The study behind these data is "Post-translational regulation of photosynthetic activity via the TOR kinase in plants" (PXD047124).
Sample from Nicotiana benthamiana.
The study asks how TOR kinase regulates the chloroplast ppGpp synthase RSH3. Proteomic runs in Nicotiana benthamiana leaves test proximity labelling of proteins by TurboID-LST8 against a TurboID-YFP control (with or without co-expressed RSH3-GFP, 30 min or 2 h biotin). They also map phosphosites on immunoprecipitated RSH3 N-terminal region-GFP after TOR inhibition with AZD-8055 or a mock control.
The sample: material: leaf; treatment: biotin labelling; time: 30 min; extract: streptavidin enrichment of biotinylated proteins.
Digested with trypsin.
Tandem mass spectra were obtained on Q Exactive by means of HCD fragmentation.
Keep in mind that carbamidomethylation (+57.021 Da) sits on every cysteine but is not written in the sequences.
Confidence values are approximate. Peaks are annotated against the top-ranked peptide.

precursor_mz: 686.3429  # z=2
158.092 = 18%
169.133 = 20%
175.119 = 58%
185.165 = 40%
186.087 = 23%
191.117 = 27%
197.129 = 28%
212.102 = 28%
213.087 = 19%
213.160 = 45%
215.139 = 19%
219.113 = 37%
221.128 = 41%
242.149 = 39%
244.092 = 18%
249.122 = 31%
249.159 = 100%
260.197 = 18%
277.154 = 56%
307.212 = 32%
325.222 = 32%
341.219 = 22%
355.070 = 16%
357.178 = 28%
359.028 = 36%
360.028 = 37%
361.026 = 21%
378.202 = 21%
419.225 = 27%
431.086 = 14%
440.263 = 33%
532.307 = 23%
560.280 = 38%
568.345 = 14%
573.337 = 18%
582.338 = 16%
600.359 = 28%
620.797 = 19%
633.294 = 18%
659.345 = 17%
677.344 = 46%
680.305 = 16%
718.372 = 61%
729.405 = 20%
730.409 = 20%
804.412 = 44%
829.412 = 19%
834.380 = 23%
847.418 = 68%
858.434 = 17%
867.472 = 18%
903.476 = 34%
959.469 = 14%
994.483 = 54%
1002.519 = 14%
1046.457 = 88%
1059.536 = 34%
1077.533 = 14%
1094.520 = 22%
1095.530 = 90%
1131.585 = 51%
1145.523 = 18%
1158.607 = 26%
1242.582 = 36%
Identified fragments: [(186.087, "internal GAG"), (242.149, "internal LGA"), (249.159, "a2"), (277.154, "b2"), (357.178, "internal GELG"), (378.202, "b3"), (419.225, "y5"), (532.307, "y6"), (620.797, "y12-H2O 2+"), (677.344, "p-H2O 2+"), (718.372, "y8"), (829.412, "y9-H2O"), (847.418, "y9"), (994.483, "y10"), (1095.530, "y11")]
Proposed sequence: LYTFEGELGAGSK
Assignment confidence: very strong
Explained intensity: 33%; Backbone bonds with an ion: 6 of 12; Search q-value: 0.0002; Order not shown by the fragments: L1-Y2, G6-E7, G9-K13